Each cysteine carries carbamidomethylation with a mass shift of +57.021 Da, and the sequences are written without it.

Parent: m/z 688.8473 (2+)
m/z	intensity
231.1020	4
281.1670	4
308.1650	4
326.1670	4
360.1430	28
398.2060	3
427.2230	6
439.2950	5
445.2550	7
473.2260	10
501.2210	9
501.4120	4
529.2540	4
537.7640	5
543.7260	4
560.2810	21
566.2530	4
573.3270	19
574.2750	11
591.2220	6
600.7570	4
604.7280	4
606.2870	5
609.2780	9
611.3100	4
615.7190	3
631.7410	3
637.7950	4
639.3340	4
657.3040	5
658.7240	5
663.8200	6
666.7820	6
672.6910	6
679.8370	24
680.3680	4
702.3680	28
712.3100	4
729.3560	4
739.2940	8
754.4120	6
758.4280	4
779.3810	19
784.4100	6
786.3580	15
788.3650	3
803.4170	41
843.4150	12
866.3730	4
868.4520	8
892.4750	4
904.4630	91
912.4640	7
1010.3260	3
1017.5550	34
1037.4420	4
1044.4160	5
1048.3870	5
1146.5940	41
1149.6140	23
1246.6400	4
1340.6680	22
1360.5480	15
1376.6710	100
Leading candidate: TEEITTEPTVEK
Confidence: 99%
Mods: none | Precursor error: +5.9 ppm | Bond coverage: 6 of 11 | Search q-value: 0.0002
Peak annotations:
m/z 231.1020: b2
m/z 360.1430: b3
m/z 427.2230: int(EPTV)
m/z 473.2260: b4
m/z 573.3270: y5
m/z 574.2750: b5
m/z 657.3040: b6-18
m/z 679.8370: parent-18(2+)
m/z 702.3680: y6
m/z 786.3580: b7-18
m/z 803.4170: y7
m/z 904.4630: y8
m/z 1017.5550: y9
m/z 1146.5940: y10

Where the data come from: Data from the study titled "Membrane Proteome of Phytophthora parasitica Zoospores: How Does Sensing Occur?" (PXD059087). Organism(s): Phytophthora nicotianae. Recorded for this sample: material: zoospore flagella membrane fraction; time: zoospore stage; medium: V8 liquid medium, then 2% water agar for 7 days, zoospores released in water; extract: membrane-enriched (Mem-PER), SDS-PAGE gel band in-gel tryptic digest. Enzymatic digestion was performed using trypsin. Spectra were acquired on timsTOF Pro.